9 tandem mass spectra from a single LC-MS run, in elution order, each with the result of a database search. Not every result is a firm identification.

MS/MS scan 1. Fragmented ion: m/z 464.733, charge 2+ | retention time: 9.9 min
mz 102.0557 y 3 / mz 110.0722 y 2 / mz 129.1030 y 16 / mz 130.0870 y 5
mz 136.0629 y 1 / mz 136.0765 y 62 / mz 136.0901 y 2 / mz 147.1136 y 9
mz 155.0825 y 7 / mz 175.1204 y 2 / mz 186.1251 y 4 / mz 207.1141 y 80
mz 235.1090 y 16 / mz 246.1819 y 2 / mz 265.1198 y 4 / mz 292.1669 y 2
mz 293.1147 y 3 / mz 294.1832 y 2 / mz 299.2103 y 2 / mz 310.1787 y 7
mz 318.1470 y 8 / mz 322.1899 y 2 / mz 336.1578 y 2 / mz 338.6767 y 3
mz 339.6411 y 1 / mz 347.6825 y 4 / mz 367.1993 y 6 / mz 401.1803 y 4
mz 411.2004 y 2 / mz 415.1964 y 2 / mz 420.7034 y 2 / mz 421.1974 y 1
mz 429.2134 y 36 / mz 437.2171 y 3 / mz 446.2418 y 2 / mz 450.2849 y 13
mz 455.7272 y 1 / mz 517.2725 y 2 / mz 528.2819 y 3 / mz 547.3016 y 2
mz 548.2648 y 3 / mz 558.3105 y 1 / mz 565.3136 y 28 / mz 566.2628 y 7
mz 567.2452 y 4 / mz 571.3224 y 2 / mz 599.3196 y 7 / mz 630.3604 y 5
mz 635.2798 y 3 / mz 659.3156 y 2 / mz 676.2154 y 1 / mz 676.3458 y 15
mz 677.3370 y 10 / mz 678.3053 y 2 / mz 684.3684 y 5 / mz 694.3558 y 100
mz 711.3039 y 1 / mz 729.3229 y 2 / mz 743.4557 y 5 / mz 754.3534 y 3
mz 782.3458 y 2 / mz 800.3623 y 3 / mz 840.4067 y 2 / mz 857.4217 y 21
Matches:
1) AYEDRFK (good)
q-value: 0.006 | Protein: ABC transporter substrate-binding protein (C3Y92_04315, A0A4P6HIW7)
Peak identities:
mz,ion
147.1136,y1
294.1832,y2
450.2849,y3
565.3136,y4
694.3558,y5
347.6825,y5(2+)
857.4217,y6
429.2134,y6(2+)
235.1090,b2
635.2798,b5
318.1470,b5(2+)
782.3458,b6
129.1030,y1-H2O
130.0870,y1-NH3
547.3016,y4-H2O
676.3458,y5-H2O
338.6767,y5-H2O(2+)
420.7034,y6-NH3(2+)
207.1141,a2
336.1578,a3
754.3534,a6
455.7272,p-H2O(2+)
265.1198,internal YE-CO
293.1147,internal YE
401.1803,internal EDR
102.0557,imm E
136.0765,imm Y

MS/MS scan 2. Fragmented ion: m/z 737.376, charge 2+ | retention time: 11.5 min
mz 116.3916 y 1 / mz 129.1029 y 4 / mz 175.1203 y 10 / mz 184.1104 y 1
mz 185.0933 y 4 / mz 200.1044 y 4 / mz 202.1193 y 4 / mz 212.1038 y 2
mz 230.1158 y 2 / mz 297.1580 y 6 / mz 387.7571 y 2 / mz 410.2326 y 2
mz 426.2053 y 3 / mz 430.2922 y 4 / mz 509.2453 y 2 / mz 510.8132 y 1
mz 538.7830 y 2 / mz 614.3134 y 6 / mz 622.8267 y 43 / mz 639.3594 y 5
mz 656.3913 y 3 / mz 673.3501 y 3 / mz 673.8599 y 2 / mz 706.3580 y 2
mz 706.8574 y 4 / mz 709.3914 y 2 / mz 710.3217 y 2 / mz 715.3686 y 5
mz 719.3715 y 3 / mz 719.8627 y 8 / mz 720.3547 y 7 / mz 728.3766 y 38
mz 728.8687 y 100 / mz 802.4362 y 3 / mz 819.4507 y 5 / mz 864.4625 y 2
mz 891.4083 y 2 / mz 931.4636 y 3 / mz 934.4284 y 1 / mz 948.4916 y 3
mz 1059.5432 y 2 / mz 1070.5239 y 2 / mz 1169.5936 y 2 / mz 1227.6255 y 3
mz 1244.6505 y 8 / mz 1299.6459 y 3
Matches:
1) QTPAQEYPEVRR (good)
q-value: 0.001 | Protein: Acyl-CoA synthetase (C3Y92_09500, A0A4P6HLJ4)
Peak identities:
mz,ion
175.1203,y1
430.2922,y3
656.3913,y5
819.4507,y6
410.2326,y6(2+)
948.4916,y7
538.7830,y8(2+)
1244.6505,y10
622.8267,y10(2+)
673.3501,y11(2+)
230.1158,b2
1299.6459,b11
639.3594,y5-NH3
802.4362,y6-NH3
931.4636,y7-NH3
1059.5432,y8-NH3
1227.6255,y10-NH3
614.3134,y10-NH3(2+)
212.1038,b2-H2O
509.2453,b5-NH3
202.1193,a2
728.3766,p-H2O(2+)
728.8687,p-NH3(2+)
200.1044,internal AQ
297.1580,internal PAQ
426.2053,internal PAQE

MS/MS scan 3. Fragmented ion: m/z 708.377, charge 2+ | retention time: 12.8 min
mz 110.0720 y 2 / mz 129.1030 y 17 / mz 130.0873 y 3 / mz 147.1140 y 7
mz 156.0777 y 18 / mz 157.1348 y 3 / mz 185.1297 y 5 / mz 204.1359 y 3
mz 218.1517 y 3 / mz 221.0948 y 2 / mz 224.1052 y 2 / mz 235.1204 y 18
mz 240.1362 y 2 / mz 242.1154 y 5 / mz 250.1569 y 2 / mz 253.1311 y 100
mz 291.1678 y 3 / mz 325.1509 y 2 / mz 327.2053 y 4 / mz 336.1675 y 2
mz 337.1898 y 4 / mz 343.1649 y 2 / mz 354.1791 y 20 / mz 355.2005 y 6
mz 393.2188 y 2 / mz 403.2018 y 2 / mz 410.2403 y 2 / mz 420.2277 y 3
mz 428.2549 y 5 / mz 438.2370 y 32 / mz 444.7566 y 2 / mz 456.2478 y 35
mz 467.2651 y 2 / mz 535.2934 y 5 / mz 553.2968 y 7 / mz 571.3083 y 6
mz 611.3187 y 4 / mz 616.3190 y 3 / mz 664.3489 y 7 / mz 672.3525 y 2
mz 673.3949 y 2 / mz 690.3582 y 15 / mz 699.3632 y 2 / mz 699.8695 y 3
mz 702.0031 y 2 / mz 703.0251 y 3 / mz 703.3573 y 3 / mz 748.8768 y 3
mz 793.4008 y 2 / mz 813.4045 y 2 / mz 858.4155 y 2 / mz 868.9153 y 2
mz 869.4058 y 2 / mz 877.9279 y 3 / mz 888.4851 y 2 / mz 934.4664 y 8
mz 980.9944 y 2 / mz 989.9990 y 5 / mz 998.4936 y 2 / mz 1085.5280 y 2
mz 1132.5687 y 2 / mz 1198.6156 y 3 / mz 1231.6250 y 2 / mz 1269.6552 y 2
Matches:
1) ALVEDGRASEGLAK (fair)
Peak identities:
mz,ion
147.1140,y1
218.1517,y2
444.7566,y9(2+)
1132.5687,y11
1231.6250,y12
616.3190,y12(2+)
185.1297,b2
1085.5280,b11
1198.6156,b12
1269.6552,b13
129.1030,y1-H2O
130.0873,y1-NH3
664.3489,y13-NH3(2+)
157.1348,a2
699.8695,p-NH3(2+)

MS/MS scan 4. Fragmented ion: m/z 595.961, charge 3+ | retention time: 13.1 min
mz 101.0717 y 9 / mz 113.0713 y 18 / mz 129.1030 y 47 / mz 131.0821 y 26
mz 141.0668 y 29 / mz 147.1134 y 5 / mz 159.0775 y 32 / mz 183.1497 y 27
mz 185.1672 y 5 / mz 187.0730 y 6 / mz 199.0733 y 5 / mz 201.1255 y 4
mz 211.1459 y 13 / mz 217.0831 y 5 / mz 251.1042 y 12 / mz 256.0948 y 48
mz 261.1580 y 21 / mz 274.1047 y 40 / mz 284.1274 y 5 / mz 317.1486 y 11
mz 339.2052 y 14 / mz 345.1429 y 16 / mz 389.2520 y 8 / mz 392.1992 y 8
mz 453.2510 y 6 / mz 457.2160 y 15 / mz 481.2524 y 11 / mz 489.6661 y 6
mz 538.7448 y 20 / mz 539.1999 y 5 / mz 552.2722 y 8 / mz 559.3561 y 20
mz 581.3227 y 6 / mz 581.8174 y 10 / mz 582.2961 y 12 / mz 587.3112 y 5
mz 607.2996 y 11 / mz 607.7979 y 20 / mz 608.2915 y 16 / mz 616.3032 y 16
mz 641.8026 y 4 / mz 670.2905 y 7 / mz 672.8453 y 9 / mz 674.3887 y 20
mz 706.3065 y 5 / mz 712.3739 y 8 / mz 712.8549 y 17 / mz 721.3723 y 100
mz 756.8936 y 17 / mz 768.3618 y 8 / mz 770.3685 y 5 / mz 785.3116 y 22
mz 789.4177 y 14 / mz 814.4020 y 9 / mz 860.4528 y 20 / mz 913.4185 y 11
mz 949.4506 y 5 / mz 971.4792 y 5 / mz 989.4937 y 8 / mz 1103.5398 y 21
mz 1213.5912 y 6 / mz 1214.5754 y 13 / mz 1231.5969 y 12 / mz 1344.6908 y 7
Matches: no confident match

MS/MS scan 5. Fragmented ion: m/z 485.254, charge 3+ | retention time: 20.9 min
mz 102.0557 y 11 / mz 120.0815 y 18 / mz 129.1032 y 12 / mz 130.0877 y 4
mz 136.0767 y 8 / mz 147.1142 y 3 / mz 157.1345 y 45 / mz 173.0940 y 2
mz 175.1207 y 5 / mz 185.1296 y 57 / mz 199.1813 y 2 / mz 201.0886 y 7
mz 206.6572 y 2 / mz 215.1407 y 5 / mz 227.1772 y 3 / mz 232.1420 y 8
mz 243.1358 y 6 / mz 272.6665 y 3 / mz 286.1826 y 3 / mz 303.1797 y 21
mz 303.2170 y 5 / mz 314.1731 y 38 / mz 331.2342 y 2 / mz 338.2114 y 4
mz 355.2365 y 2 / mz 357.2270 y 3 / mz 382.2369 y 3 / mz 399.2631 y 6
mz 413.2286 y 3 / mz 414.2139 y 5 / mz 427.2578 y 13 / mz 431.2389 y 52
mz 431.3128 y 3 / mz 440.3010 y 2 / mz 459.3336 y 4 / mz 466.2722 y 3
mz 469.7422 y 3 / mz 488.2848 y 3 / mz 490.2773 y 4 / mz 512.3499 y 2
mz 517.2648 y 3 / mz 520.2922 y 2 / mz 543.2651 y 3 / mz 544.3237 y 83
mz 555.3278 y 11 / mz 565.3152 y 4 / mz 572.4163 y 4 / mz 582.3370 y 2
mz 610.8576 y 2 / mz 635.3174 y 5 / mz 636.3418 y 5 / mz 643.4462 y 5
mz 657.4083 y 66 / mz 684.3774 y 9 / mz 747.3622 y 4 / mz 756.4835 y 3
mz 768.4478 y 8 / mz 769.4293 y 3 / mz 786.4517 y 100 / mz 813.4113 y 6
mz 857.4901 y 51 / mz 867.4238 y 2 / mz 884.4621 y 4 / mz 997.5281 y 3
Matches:
1) WREAFGAAFDKR (tentative)
Peak identities:
mz,ion
175.1207,y1
303.2170,y2
565.3152,y4
636.3418,y5
543.2651,b4
747.3622,b6
102.0557,imm E
120.0815,imm F
Probably mixed in: LAELLQAGR, 2+, precursor 485.79. Ions: b2 185.1296, y2 232.1420, y3 303.1797, b3 314.1731, b4 427.2578, y4 431.2389, y5 544.3237, y6 657.4083, y7 786.4517, y8 857.4901

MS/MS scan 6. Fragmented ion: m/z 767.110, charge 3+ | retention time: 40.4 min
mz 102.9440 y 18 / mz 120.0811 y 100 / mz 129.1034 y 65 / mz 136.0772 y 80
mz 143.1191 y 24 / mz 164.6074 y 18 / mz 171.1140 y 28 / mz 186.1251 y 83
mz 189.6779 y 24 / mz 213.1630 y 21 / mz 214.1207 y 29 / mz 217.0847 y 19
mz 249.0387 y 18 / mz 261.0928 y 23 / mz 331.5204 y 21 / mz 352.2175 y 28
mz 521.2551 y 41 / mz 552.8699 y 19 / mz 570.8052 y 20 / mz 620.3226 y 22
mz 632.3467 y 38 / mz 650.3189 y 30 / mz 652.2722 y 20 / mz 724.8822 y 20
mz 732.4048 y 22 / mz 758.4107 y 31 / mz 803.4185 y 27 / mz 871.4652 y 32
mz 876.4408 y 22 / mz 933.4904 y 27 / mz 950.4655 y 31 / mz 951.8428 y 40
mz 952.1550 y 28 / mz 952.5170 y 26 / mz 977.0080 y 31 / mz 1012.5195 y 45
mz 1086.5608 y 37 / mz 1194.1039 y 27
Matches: no peptide assigned

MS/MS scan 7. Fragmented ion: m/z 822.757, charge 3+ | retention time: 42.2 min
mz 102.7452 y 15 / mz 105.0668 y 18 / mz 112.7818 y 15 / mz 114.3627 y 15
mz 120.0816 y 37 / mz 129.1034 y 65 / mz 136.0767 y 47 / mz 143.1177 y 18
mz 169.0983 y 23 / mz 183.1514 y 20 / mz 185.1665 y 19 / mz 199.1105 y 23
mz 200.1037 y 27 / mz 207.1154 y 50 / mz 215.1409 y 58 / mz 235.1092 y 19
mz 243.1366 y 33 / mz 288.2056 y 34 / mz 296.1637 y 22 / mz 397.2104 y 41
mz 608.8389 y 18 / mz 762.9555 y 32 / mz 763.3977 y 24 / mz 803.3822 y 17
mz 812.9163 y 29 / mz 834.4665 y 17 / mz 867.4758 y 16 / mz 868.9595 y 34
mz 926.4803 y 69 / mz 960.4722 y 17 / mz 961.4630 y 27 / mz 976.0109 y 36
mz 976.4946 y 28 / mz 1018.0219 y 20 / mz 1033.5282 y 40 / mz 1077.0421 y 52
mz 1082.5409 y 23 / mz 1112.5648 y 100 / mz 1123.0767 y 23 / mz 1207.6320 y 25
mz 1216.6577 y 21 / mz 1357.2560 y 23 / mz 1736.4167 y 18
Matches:
1) EIASDVDLVNTTMQDLGGLYRR (good)
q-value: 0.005 | Protein: GDSL family lipase (C3Y92_17270, A0A4P6HNQ9)
Peak identities:
mz,ion
868.9595,y15(2+)
926.4803,y16(2+)
976.0109,y17(2+)
1033.5282,y18(2+)
1077.0421,y19(2+)
1112.5648,y20(2+)
243.1366,b2
296.1637,b3-H2O
215.1409,a2
136.0767,imm Y

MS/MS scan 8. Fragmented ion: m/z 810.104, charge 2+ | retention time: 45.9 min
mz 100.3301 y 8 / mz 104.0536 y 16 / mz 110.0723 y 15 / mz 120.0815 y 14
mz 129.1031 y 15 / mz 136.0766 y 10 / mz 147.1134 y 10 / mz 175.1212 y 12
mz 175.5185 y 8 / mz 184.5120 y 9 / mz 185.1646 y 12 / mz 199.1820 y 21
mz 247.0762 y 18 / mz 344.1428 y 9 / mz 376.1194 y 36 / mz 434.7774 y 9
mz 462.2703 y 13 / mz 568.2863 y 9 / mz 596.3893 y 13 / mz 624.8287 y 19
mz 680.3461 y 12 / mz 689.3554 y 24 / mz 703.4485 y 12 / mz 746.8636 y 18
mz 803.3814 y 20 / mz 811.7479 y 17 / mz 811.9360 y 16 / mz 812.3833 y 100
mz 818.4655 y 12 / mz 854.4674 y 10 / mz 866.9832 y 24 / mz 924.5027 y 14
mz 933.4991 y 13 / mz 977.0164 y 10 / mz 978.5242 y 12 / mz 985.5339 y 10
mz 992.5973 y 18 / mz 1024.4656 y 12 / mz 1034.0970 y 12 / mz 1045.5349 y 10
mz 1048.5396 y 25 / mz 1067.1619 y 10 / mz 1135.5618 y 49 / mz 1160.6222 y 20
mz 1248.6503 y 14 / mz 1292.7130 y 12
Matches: no peptide assigned

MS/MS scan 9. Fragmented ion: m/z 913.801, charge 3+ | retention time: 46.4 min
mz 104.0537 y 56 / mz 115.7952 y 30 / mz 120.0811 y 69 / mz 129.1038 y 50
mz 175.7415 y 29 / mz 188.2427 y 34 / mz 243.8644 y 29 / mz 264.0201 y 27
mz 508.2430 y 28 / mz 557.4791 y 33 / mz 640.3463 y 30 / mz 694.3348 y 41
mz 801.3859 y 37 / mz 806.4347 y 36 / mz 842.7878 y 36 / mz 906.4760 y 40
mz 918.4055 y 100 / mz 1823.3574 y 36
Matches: unknown

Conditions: The sample: material: cells; genotype: wild type; treatment: electron donor: ethanol; dose: 20 mM; medium: sulfate basal medium with cobalt and vitamin B12; time: mid-exponential phase. The proteins underwent trypsin digestion. Acquired on Orbitrap Exploris 480 with HCD.